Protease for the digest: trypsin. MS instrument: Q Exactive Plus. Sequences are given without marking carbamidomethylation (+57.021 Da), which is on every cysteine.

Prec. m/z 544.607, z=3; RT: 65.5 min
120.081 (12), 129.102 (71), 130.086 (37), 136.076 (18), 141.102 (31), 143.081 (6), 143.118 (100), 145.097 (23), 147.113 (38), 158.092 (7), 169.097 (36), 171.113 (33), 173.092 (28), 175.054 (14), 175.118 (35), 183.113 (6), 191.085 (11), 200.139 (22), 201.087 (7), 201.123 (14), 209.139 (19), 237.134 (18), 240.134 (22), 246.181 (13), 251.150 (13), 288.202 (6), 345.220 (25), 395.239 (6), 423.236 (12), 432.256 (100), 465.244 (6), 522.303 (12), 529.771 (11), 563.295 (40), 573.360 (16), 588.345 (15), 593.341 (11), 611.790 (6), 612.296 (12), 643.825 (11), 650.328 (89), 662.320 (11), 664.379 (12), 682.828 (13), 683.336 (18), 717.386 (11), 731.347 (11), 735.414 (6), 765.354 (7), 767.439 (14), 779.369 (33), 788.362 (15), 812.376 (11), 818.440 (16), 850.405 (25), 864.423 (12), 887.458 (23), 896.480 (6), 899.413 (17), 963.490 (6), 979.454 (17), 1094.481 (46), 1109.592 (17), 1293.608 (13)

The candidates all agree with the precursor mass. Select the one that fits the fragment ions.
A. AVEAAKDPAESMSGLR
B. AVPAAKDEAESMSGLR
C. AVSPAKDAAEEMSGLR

AVPAAKDEAESMSGLR, candidate B. b and y ions matched: 10 for A, 15 for B and 7 for C.

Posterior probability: 0.99
Ion assignments:
143.118: a2
432.256: y4
650.328: y6
1094.481: y10
563.295: y5
169.097: int(PA)
175.118: y1
171.113: b2
779.369: y7
141.102: int(PA-CO)
173.092: int(EA-CO)
850.405: y8
345.220: y3
240.134: int(PAA)
200.139: int(AK)
683.336: y13 2+ M+1
979.454: y9
1293.608: y12
682.828: y13 2+
612.296: int(PAAKDE)
731.347: y14 2+
158.092: y1-NH3
201.087: int(EA)
143.081: int(AA)
288.202: y2
611.790: y11 2+